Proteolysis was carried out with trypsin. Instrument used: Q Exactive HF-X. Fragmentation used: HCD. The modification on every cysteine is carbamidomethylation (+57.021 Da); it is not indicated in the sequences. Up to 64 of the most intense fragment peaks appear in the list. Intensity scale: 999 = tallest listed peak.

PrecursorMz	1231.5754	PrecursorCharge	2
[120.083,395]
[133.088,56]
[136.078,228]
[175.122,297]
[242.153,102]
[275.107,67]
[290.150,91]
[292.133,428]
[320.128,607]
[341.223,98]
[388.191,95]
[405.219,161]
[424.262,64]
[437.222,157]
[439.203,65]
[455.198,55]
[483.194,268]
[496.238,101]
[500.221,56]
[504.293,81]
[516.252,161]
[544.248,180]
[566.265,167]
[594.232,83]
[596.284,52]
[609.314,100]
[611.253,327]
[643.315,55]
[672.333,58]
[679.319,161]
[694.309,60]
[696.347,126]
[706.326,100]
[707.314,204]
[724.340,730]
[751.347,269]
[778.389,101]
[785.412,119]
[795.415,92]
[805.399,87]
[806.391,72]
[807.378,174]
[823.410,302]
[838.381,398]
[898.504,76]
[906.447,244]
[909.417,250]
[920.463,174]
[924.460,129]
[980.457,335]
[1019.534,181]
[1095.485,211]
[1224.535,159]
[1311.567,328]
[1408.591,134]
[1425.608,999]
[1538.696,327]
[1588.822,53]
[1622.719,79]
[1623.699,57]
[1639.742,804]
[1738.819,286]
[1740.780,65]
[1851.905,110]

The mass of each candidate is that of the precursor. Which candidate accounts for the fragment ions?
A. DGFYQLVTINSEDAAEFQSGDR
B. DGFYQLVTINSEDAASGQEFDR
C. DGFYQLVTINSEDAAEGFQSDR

B, sequence DGFYQLVTINSEDAASGQEFDR. How many b and y ions does each candidate match? 19 for A, 22 for B and 19 for C.

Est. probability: 99%
Peak annotations:
ion	m/z
immonium F	120.083
immonium Y	136.078
y1	175.122
internal-QL	242.153
y2	290.150
a3	292.133
b3	320.128
internal-QLV	341.223
internal-YQL	405.219
y3	437.222
internal-FYQ	439.203
a4	455.198
b4	483.194
y4	566.265
b5-NH3	594.232
b5	611.253
a6	696.347
b6-H2O	706.326
b6-NH3	707.314
b6	724.340
y6	751.347
a7	795.415
b7-H2O	805.399
b7-NH3	806.391
b7	823.410
y7	838.381
b8-H2O	906.447
y8	909.417
b8	924.460
y9	980.457
b9-H2O	1019.534
y10	1095.485
y11	1224.535
y12	1311.567
y13-NH3	1408.591
y13	1425.608
y14	1538.696
y15-NH3	1622.719
y15	1639.742
y16	1738.819
y17	1851.905